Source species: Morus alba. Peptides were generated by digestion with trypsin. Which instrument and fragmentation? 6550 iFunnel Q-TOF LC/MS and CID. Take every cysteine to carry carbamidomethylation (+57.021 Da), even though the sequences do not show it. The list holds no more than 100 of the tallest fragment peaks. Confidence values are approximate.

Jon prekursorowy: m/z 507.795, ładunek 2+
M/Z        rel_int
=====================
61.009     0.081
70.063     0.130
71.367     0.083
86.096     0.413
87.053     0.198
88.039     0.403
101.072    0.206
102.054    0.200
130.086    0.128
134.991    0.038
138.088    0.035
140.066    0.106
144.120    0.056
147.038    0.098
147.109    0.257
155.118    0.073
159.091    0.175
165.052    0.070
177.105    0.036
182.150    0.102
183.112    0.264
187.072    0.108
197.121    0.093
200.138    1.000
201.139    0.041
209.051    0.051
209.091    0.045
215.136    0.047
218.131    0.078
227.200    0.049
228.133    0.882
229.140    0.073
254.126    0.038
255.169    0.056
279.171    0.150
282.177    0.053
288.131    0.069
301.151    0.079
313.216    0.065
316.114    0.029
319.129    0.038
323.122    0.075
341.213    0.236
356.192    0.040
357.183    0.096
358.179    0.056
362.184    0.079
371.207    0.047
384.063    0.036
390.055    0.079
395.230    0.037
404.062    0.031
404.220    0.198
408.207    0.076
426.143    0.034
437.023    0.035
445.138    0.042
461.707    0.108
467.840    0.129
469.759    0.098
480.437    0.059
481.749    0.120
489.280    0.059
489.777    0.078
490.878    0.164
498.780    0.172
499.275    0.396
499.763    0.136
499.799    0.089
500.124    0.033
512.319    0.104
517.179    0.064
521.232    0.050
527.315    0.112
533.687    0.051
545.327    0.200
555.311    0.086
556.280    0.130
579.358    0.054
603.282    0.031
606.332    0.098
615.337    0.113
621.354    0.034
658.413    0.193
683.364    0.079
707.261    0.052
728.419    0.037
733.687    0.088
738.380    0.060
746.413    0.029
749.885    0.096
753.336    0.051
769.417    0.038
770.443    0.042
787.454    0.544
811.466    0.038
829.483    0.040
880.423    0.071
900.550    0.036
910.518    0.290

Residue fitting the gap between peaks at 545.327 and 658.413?
Gap of 113.086 observed, consistent with residue mass 113.084 for leucine or isoleucine (L/I).

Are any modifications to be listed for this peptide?
Modifications to report: none.

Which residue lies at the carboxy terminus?
Lysine, symbol K.

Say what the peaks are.
545.327 is y5 | 658.413 is y6 | 787.454 is y7 | 900.550 is y8 | 228.133 is b2 | 357.183 is b3 | 769.417 is b7 | 130.086 is y1-NH3 | 527.315 is y5-H2O | 770.443 is y7-NH3 | 200.138 is a2 | 498.780 is precursor-H2O++ | 499.275 is precursor-NH3++ | 86.096 is imm L/I | 102.054 is imm E

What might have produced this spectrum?
NLELEGLVK (secure)

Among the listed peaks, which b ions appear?
b2, b3 and b7.

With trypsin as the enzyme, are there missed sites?
It has none.

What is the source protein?
Uncharacterized protein (L484_009331, W9R374, Morus notabilis), residues 480 to 488.